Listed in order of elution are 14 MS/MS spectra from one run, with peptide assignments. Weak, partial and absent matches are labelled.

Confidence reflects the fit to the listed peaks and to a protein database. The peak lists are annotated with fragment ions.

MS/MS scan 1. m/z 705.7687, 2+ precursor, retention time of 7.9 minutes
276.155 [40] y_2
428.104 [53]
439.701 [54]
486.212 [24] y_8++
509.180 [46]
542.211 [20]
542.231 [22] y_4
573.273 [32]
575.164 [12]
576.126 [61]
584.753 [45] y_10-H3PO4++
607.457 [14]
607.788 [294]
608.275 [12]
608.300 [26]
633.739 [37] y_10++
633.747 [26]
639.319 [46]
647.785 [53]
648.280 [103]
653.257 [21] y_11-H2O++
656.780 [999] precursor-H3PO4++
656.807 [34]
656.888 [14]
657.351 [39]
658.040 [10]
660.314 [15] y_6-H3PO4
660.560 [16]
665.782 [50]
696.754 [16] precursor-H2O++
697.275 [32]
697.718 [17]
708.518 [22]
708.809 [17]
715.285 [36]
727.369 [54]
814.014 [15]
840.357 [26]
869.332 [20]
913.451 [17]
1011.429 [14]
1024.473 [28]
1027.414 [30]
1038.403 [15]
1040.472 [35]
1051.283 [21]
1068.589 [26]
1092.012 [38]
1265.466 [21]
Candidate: SGS[Phospho]QGRTDS[Phospho]VEK (low); SGSQGRT[Phospho]DS[Phospho]VEK (very low); SGS[Phospho]QGRT[Phospho]DSVEK (very low)

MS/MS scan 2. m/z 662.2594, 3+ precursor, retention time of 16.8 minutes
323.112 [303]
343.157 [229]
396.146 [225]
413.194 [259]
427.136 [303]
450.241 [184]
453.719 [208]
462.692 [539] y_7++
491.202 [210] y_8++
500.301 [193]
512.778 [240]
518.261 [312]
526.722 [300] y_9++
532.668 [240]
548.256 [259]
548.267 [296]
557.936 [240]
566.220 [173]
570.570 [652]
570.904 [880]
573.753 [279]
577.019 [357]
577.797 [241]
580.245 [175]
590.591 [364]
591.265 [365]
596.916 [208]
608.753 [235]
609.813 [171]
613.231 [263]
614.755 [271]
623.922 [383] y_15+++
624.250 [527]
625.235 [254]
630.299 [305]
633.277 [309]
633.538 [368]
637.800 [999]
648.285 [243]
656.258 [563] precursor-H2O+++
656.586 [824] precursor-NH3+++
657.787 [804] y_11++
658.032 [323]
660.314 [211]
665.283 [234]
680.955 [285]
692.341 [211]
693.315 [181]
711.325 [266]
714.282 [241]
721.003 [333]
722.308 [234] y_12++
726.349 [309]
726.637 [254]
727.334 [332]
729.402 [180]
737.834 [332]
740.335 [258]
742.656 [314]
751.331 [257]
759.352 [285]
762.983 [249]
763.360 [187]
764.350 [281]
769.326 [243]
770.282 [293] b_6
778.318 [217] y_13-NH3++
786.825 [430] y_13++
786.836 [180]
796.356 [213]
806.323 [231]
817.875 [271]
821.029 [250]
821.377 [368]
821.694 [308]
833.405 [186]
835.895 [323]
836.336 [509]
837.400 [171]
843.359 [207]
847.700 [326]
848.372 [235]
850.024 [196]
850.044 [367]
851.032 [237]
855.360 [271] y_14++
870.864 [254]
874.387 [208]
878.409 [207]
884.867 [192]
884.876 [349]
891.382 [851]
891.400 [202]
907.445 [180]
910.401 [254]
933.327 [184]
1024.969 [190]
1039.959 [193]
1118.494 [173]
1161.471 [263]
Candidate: DC[Carbamidomethyl]HEEVYAGSHQY[Phospho]PGR (high)
Explained intensity: 17%

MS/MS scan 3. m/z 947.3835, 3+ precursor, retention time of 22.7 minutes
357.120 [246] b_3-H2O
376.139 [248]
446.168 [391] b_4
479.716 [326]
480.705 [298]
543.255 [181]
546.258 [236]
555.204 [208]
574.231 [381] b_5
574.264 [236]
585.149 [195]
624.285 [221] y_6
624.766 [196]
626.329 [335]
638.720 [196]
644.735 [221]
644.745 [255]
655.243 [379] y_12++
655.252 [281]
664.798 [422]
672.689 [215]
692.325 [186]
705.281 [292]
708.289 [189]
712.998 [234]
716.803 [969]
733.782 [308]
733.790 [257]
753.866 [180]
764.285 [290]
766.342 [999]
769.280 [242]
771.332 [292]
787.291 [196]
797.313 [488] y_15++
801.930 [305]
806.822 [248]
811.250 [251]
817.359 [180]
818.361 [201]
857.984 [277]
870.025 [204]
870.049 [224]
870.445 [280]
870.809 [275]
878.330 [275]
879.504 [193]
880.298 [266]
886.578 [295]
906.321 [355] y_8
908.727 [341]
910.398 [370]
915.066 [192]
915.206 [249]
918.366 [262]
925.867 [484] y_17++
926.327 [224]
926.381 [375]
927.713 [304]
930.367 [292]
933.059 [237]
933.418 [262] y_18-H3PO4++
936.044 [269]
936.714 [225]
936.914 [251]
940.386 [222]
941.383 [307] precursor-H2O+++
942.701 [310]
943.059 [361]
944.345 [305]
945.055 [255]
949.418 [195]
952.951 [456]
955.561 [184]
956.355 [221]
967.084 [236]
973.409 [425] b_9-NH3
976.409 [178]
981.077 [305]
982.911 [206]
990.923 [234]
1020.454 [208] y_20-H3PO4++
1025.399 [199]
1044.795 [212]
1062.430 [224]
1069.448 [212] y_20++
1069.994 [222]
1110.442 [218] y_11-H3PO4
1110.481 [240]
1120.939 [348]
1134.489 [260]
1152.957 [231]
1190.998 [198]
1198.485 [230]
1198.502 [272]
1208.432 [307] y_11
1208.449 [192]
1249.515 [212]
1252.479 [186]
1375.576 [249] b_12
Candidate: ENMAQESSIQEQGVTSNTS[Phospho]DSESSSK (low); ENMAQESSIQEQGVTS[Phospho]NTSDSESSSK (very low); ENMAQESSIQEQGVTSNTSDS[Phospho]ESSSK (very low); ENMAQESSIQEQGVTSNT[Phospho]SDSESSSK (very low)

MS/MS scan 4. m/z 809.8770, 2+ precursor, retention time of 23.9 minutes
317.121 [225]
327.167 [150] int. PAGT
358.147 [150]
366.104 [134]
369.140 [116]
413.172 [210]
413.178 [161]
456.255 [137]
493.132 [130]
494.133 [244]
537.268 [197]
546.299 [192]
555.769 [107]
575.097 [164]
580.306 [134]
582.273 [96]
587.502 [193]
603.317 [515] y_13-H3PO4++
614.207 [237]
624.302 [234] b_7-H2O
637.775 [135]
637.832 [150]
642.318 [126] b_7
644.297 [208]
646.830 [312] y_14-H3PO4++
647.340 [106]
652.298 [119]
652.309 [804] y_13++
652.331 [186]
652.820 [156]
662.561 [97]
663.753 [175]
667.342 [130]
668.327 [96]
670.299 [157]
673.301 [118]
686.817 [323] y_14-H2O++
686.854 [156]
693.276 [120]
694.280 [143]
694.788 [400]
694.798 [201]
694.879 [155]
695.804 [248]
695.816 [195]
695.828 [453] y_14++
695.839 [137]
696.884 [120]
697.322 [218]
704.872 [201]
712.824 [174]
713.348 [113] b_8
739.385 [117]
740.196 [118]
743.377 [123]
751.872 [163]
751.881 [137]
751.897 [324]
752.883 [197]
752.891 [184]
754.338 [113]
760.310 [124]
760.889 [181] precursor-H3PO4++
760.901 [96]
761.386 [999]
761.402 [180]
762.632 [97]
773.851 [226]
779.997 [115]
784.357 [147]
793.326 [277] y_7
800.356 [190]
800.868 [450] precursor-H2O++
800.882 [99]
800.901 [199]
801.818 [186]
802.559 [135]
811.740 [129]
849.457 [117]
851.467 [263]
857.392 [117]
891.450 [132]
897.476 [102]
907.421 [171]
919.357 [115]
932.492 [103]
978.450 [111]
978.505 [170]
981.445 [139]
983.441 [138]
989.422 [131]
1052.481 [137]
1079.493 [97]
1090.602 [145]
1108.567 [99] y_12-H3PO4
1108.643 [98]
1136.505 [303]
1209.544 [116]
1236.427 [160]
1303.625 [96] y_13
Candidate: LDSPAGTALS[Phospho]PSGHTK (low); LDSPAGTALSPS[Phospho]GHTK (very low); LDSPAGTALSPSGHT[Phospho]K (very low)

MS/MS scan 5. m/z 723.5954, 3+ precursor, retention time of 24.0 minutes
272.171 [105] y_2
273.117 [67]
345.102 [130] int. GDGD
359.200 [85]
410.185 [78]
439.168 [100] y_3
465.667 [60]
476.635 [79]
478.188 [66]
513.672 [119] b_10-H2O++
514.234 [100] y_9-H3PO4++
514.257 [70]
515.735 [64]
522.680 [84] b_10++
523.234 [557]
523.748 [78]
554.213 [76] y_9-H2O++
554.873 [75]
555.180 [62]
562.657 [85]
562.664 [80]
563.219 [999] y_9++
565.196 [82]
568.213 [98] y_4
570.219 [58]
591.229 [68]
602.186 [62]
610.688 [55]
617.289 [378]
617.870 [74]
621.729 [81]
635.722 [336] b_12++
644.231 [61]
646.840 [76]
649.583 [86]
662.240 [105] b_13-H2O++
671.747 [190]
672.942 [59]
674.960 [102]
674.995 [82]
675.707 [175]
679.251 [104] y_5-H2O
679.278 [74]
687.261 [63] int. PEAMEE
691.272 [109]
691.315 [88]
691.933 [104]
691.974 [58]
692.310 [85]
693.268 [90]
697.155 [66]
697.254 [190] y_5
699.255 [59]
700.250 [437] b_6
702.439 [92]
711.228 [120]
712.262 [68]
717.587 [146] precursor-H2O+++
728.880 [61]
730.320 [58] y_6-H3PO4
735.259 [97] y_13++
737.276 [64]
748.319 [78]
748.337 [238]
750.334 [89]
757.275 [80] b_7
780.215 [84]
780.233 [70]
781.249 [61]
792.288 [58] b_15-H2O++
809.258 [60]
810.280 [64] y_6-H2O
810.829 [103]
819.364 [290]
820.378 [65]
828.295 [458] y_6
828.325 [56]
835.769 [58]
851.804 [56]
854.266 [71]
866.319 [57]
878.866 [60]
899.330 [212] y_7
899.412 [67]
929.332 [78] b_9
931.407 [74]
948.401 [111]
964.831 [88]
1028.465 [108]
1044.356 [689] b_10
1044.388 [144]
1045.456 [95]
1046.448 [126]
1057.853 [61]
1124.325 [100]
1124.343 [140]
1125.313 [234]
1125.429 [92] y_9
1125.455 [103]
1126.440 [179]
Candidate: HSC[Carbamidomethyl]SPMGDGDPEAMEES[Phospho]PR (fairly high); HSC[Carbamidomethyl]S[Phospho]PMGDGDPEAMEESPR (very low)
Explained intensity: 40%

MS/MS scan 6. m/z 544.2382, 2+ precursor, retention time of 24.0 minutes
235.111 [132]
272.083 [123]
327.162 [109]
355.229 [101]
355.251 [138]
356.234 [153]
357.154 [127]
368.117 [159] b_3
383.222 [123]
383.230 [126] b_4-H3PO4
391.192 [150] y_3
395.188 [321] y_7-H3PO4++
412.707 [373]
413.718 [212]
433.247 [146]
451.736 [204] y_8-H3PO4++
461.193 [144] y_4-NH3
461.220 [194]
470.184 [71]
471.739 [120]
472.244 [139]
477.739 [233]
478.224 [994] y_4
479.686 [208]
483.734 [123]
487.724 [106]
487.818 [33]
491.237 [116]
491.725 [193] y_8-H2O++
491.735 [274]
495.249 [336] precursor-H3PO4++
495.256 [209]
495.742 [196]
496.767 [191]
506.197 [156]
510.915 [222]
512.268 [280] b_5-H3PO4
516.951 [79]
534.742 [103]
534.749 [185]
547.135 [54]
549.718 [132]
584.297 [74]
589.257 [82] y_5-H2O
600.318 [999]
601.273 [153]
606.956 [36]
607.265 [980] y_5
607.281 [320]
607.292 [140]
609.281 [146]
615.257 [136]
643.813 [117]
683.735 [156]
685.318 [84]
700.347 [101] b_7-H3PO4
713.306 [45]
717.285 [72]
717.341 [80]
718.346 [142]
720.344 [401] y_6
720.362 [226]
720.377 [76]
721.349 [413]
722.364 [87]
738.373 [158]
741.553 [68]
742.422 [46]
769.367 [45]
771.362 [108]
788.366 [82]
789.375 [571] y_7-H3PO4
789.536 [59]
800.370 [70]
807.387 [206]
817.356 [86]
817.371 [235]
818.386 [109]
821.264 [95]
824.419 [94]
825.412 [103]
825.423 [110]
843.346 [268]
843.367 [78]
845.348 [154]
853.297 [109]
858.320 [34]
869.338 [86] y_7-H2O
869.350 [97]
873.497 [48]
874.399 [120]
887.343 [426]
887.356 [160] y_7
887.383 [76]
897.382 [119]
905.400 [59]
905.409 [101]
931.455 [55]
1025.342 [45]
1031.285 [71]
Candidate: SLS[Phospho]LESTDR (high)
Explained intensity: 31%
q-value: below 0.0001

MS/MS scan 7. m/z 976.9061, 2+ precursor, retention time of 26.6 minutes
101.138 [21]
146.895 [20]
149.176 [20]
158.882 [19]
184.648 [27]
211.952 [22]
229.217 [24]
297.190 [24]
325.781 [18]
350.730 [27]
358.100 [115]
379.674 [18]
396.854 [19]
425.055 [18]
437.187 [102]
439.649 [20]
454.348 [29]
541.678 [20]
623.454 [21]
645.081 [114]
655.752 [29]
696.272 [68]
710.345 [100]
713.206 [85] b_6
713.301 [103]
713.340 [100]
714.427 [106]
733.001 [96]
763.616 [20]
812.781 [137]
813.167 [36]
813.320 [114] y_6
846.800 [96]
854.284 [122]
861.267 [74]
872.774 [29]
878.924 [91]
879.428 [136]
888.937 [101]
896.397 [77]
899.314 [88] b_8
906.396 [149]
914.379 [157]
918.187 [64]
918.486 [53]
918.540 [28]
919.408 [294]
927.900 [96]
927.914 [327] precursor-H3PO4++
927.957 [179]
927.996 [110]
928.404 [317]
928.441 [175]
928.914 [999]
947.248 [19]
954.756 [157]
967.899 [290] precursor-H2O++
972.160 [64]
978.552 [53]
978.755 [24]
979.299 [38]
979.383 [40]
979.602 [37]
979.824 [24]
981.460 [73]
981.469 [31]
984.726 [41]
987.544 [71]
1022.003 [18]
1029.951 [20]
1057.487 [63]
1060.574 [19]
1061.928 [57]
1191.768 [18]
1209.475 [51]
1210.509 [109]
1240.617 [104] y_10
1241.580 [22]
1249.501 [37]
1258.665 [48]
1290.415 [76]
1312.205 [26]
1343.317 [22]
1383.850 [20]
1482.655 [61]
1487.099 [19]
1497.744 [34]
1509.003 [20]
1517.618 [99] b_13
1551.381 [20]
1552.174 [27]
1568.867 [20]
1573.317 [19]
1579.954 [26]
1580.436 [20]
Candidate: ATS[Phospho]EEDVSIKS[Phospho]PIC[Carbamidomethyl]EK (low); AT[Phospho]SEEDVSIKS[Phospho]PIC[Carbamidomethyl]EK (low)

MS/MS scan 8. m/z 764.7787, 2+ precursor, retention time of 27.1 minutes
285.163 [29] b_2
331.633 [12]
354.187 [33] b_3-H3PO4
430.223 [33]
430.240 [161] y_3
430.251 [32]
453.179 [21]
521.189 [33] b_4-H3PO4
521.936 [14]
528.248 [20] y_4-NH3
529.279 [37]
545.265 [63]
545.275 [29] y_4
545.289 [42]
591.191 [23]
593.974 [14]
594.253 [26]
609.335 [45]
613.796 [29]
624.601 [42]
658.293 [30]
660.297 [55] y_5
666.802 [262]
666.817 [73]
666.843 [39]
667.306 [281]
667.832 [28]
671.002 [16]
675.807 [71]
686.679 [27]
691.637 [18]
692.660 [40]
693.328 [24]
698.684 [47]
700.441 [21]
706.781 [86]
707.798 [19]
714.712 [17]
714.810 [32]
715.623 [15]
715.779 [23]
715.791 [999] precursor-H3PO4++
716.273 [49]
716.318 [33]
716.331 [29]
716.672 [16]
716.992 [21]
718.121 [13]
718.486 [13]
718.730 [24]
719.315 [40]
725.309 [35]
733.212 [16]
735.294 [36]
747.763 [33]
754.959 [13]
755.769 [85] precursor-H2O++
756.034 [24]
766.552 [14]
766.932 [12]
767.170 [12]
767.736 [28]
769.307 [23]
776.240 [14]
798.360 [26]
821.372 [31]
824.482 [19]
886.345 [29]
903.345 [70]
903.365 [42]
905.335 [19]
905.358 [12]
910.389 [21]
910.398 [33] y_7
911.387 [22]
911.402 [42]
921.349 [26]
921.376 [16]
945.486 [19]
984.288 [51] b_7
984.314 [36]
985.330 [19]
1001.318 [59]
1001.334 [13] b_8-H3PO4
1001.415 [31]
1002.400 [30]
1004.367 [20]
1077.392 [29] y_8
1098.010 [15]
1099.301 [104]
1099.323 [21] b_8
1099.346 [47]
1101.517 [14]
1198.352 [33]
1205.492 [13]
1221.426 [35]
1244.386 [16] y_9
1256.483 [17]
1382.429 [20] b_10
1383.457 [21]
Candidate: RQS[Phospho]S[Phospho]SYDDPWK (low); RQS[Phospho]SSY[Phospho]DDPWK (low)

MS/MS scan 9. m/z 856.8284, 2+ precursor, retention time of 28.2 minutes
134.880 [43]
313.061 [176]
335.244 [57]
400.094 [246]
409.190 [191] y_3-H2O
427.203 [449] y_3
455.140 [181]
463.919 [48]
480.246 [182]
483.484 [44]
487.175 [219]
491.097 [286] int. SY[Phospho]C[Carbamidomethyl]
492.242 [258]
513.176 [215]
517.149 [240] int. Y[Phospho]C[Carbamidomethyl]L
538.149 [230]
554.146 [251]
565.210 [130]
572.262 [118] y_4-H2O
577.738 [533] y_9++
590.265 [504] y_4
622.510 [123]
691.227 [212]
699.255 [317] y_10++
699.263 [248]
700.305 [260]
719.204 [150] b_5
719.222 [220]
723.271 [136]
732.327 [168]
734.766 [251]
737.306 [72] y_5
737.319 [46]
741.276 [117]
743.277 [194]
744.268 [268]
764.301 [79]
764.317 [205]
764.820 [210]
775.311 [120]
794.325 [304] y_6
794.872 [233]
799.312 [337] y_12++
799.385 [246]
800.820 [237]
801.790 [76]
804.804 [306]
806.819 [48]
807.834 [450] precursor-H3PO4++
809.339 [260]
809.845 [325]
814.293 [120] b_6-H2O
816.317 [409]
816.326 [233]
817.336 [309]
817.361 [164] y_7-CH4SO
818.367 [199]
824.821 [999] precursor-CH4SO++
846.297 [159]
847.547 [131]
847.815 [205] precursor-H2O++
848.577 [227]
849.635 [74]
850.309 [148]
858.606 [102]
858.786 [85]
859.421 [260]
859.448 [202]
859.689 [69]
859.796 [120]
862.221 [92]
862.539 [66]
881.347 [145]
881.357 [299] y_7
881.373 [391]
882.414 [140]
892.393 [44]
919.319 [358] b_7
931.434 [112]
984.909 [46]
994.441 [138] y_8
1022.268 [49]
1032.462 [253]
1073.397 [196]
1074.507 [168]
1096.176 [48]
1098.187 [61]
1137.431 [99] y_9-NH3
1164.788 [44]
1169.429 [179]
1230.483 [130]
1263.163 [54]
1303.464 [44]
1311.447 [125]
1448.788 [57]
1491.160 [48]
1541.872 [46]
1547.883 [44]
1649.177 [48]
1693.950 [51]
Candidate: DLSY[Phospho]C[Carbamidomethyl]LSGM[Oxidation]YDHR (fairly high)
Explained intensity: 34%

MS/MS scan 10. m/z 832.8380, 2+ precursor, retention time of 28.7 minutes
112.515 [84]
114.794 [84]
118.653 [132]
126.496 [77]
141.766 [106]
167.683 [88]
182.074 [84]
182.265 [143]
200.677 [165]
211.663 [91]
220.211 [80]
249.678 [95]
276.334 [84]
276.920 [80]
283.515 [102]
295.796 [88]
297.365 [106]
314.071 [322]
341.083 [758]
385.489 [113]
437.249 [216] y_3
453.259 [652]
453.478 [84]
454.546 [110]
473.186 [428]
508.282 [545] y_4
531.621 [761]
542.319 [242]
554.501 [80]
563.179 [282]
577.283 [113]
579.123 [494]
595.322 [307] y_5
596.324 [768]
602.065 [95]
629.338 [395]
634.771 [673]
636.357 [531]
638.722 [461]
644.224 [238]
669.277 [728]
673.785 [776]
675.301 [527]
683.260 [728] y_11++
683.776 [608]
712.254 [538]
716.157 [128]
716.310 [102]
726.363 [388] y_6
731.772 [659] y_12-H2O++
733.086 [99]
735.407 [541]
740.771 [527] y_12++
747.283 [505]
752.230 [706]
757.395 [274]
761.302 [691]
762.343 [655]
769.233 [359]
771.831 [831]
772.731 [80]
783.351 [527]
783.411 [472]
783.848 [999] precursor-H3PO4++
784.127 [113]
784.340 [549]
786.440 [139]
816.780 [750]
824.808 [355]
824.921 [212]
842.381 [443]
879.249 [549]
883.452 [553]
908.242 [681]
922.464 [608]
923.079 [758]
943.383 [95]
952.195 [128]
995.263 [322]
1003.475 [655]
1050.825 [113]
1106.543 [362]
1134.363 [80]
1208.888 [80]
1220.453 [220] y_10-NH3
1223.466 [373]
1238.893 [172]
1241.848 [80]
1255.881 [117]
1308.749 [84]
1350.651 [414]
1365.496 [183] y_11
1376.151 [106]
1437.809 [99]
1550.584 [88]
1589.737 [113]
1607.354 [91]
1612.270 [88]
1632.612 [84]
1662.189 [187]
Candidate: ALDQS[Phospho]DNDMSAVYR (fairly high)
Explained intensity: 15%
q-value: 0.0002

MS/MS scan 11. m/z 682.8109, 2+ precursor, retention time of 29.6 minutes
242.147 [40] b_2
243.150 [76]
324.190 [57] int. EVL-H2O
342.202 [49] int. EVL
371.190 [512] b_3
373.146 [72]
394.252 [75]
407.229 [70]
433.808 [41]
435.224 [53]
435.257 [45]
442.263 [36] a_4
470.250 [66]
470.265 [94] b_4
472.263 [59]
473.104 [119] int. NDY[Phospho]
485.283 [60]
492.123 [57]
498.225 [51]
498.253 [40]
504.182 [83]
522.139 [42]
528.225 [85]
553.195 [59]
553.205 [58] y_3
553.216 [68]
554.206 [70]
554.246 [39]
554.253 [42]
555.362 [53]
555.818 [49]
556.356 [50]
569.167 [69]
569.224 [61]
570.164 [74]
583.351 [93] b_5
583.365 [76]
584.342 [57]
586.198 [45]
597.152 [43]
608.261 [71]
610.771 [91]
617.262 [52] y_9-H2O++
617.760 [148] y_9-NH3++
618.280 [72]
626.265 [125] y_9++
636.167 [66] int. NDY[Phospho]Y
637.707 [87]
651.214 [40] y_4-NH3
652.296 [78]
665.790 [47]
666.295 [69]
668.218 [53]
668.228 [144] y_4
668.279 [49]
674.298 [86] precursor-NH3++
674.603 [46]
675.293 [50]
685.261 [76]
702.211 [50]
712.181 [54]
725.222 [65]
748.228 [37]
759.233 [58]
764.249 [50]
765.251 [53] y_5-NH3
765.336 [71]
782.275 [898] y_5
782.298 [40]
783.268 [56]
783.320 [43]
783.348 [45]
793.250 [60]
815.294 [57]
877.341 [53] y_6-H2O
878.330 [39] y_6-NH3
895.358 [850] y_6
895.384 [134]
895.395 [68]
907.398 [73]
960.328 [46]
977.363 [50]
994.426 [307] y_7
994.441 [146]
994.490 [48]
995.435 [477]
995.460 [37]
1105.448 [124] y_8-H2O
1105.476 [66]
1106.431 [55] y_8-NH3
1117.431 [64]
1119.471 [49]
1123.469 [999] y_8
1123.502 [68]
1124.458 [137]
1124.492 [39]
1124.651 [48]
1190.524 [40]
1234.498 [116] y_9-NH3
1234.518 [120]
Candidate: LQEVLNDY[Phospho]YK (medium); LQEVLNDYY[Phospho]K (very low)

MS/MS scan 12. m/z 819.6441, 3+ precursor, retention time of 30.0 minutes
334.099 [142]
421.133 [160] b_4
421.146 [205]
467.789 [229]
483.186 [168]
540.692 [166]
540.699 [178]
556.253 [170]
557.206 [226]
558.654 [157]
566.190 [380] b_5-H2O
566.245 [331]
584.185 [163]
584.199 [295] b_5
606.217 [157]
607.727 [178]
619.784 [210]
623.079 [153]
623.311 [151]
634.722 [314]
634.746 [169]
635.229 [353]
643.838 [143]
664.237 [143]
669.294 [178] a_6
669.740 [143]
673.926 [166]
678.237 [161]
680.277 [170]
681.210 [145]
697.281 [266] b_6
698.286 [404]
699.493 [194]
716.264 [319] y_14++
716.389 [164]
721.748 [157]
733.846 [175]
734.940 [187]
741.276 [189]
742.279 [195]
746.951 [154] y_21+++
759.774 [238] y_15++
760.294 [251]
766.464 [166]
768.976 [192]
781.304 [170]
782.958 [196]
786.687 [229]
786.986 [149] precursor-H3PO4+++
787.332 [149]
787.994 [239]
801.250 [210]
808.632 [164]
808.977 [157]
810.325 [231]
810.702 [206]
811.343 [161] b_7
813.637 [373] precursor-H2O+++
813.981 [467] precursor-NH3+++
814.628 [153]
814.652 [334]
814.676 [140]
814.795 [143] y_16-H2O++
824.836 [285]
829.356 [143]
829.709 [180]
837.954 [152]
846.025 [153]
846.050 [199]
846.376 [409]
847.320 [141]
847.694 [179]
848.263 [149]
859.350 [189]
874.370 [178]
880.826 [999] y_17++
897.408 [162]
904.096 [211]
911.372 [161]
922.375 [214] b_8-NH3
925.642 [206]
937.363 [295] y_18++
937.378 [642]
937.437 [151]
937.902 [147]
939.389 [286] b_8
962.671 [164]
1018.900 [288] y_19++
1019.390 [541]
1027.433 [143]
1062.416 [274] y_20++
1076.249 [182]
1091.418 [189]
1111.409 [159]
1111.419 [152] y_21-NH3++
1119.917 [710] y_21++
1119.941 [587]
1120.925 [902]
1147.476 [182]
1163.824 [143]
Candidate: SMDSYLNQSY[Phospho]GMDNHSGGGGGSR (low); SMDSYLNQSYGMDNHS[Phospho]GGGGGSR (low)

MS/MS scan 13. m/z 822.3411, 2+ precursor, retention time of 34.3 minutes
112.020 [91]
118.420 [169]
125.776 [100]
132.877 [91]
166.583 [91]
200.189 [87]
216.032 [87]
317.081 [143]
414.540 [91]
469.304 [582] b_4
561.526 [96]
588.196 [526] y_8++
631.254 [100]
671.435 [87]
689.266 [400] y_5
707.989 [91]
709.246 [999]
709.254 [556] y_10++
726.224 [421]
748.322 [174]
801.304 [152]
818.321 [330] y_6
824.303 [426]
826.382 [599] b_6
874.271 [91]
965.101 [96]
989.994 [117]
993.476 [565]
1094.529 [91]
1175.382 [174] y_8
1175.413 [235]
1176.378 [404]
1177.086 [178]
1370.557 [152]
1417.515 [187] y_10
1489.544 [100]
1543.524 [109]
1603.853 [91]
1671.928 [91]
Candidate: LLLENY[Phospho]EEY[Phospho]AAR (fairly high)
Explained intensity: 37%
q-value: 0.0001

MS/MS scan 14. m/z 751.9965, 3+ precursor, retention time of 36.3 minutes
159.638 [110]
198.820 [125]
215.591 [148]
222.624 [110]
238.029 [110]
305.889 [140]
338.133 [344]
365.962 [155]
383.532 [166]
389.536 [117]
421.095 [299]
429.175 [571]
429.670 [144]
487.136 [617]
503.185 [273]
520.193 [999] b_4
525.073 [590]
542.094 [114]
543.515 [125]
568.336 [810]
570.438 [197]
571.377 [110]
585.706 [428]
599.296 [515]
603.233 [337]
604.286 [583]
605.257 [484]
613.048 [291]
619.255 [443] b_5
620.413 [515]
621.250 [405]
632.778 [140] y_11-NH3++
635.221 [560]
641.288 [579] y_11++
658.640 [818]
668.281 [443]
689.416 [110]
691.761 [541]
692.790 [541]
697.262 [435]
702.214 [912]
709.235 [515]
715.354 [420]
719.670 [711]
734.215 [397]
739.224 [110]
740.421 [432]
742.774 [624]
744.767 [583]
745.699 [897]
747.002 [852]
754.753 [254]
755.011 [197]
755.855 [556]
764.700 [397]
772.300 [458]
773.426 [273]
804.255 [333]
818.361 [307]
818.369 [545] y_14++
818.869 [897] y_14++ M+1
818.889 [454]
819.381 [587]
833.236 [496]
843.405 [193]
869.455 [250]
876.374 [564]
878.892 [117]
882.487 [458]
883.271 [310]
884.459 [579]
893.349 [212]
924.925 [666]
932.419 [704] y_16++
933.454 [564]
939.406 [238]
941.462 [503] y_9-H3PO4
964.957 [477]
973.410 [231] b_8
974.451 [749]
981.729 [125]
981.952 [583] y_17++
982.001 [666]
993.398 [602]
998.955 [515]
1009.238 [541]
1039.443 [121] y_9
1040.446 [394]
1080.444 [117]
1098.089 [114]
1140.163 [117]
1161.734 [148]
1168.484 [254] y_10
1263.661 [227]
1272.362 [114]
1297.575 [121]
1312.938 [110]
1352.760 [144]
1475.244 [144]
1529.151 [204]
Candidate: C[Carbamidomethyl]MVEVPQELETSTGHS[Phospho]LEK (low); C[Carbamidomethyl]MVEVPQELETS[Phospho]TGHSLEK (very low); C[Carbamidomethyl]MVEVPQELETST[Phospho]GHSLEK (very low)

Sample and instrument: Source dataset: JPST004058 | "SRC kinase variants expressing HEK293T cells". Sample source (organism): Homo sapiens. The sample was digested using trypsin.